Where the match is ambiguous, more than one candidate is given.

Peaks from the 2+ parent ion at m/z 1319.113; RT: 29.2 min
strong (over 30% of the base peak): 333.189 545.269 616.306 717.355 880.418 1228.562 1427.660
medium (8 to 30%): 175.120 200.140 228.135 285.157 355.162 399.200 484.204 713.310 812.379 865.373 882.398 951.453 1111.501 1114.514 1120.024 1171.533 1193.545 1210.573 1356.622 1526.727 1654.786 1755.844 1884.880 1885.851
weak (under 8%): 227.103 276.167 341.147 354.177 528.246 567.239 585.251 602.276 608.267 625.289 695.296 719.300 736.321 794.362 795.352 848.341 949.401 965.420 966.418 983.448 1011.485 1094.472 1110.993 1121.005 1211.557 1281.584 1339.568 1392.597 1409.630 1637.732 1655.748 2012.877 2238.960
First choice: NLGNPEQETQVAQGGYAYTAPDGTR
Confidence: 99%
Modifications: none
Theoretical neutral mass: 2636.2103 Da
Explained intensity: 86%
Backbone bonds with an ion: 20 of 24
Source protein: Uncharacterized protein (ANN_00957, A0ABQ8TV89)
Organism: Periplaneta americana
Neutral mass: 2636.211 Da
Fragment annotation: 175.12 -> y1; 200.14 -> a2; 227.10 -> int. PE; 228.14 -> b2; 276.17 -> y2; 285.16 -> b3; 333.19 -> y3; 341.15 -> int. NPE; 355.16 -> int. PEQ; 399.20 -> b4; 484.20 -> int. PEQE; 528.25 -> y5-NH3; 545.27 -> y5; 585.25 -> int. PEQET; 608.27 -> b6-NH3; 616.31 -> y6; 713.31 -> int. PEQETQ; 717.36 -> y7; 736.32 -> b7-NH3; 865.37 -> b8-NH3; 880.42 -> y8; 882.40 -> b8; 951.45 -> y9; 966.42 -> b9-NH3; 983.45 -> b9; 1094.47 -> b10-NH3; 1111.50 -> b10; 1114.51 -> y10; 1120.02 -> y21^2; 1171.53 -> y11; 1193.55 -> b11-NH3; 1210.57 -> b11; 1228.56 -> y12; 1356.62 -> y13; 1427.66 -> y14; 1526.73 -> y15; 1654.79 -> y16; 1755.84 -> y17; 1884.88 -> y18

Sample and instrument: Biological source: Periplaneta americana. Experimental condition: material: brain tissue; treatment: commercial pesticide (Laxman Rekha). Protease for the digest: trypsin. Instrument: Q Exactive (fragmentation by HCD).